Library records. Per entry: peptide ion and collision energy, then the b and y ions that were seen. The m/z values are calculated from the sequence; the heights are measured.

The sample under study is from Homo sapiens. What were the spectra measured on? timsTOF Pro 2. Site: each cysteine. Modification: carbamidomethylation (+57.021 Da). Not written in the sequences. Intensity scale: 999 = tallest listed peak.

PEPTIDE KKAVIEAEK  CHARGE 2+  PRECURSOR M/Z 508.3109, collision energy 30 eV
276.155 (999) y2
347.193 (583) y3
476.235 (866) y4
589.319 (433) y5
669.429 (616) b6
688.388 (549) y6
759.425 (699) y7
869.509 (400) b8

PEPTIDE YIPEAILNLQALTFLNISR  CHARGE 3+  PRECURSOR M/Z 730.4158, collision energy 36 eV
262.151 (290) y2
375.235 (279) y3
489.278 (383) y4
574.287 (534) b5
602.362 (801) y5
638.375 (128) y11²⁺
687.371 (279) b6
749.430 (116) y6
751.938 (267) y13²⁺
800.455 (674) b7
850.478 (779) y7
914.498 (267) b8
957.046 (441) y17²⁺
963.562 (999) y8
1027.582 (116) b9
1034.599 (674) y9
1162.658 (290) y10
1389.785 (128) y12

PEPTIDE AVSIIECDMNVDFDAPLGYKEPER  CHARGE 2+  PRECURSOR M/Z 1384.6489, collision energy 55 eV
484.313 (999) b5
821.415 (297) y6
888.413 (351) b8
1088.573 (270) y9
1159.611 (351) y10
1609.687 (675) b14

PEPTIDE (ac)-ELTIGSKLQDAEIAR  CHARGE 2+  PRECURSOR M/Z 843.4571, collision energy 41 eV
359.240 (298) y3
488.283 (999) y4
559.320 (285) y5
674.347 (143) y6
802.405 (765) y7
915.489 (311) y8

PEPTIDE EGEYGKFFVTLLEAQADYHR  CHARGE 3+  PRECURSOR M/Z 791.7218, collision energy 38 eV
316.114 (518) b3
395.186 (401) y6²⁺
475.241 (589) y3
479.177 (571) b4
495.225 (651) y8²⁺
529.253 (535) b9²⁺
551.767 (89) y9²⁺
579.777 (464) b10²⁺
590.268 (89) y4
608.309 (214) y10²⁺
636.319 (544) b11²⁺
658.833 (223) y11²⁺
661.305 (633) y5
664.294 (116) b6
692.861 (125) b12²⁺
789.364 (999) y6
792.901 (89) b14²⁺
811.362 (241) b7
860.401 (642) y7
919.483 (714) y15²⁺
947.994 (535) y16²⁺
958.430 (125) b8
989.444 (687) y8
1057.499 (259) b9
1102.528 (562) y9
1158.547 (196) b10
1271.631 (401) b11
1316.659 (705) y11

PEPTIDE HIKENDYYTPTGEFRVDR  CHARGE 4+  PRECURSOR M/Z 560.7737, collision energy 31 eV
346.696 (235) y5²⁺
369.182 (479) b6²⁺
379.245 (185) b3
389.214 (109) y3
439.728 (243) y7²⁺
490.251 (789) y8²⁺
508.288 (84) b4
538.778 (999) y9²⁺
589.302 (579) y10²⁺
622.331 (353) b5
631.296 (185) b10²⁺
670.833 (353) y11²⁺
692.384 (235) y5
752.365 (579) y12²⁺
900.421 (84) b7
926.437 (395) b15²⁺
1063.484 (92) b8

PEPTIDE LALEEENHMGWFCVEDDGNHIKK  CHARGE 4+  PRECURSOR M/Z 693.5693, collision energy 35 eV
275.208 (700) y2
348.711 (539) y6²⁺
388.292 (815) y3
406.225 (689) y7²⁺
525.351 (344) y4
528.259 (413) y9²⁺
534.245 (505) b9²⁺
577.794 (586) y10²⁺
639.394 (299) y5
657.809 (276) y11²⁺
685.340 (597) b6
696.415 (253) y6
731.343 (666) y12²⁺
799.383 (459) b7
811.442 (494) y7
918.414 (126) y15²⁺
926.469 (655) y8
936.442 (735) b8
986.943 (482) y16²⁺
1055.512 (597) y9
1067.483 (999) b9
1154.580 (368) y10
1173.007 (299) y19²⁺
1237.529 (115) y20²⁺
1310.583 (276) b11
1314.611 (253) y11
1647.758 (126) y13

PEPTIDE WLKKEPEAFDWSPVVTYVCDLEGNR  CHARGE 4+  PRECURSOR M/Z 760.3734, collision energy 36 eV
343.205 (139) b5²⁺
346.183 (835) y3
432.187 (506) y7²⁺
475.226 (569) y4
481.722 (619) y8²⁺
565.306 (759) b9²⁺
588.310 (303) y5
685.403 (771) b5
703.337 (291) y6
715.859 (911) b11²⁺
759.375 (341) b12²⁺
857.435 (999) b14²⁺
863.368 (139) y7
897.928 (734) y15²⁺
957.493 (455) b16²⁺
962.436 (569) y8
1039.025 (455) b17²⁺

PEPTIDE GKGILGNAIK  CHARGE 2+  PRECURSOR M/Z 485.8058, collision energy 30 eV
243.145 (620) b3
260.197 (307) y2
331.234 (294) y3
356.229 (509) b4
445.277 (248) y4
469.313 (65) b5
502.298 (666) y5
615.382 (999) y6
640.378 (183) b7
711.415 (496) b8
728.466 (464) y7
785.488 (692) y8
824.499 (131) b9
913.583 (418) y9

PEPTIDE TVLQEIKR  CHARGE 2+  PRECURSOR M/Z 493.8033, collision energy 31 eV
303.214 (191) y2
314.207 (105) b3
416.298 (526) y3
442.266 (159) b4
545.341 (797) y4
673.399 (999) y5
684.393 (206) b6
786.483 (602) y6
885.552 (79) y7

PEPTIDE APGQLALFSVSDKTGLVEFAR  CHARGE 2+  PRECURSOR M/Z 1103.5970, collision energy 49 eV
354.177 (999) b4
393.224 (519) y3
467.261 (382) b5
522.267 (705) y4
538.298 (225) b6
621.336 (225) y5
651.382 (225) b7
791.441 (225) y7
798.451 (656) b8
892.489 (401) y8
1186.610 (98) b12
1222.643 (519) y11
1314.705 (382) b13
1321.711 (294) y12
1408.743 (382) y13
1555.812 (147) y14
1668.896 (264) y15

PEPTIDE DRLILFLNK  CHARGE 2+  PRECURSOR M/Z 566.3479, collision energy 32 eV
261.156 (816) y2
272.135 (535) b2
374.240 (141) y3
385.219 (506) b3
498.303 (661) b4
521.308 (859) y4
611.388 (478) b5
758.456 (999) b6
871.540 (520) b7
985.583 (422) b8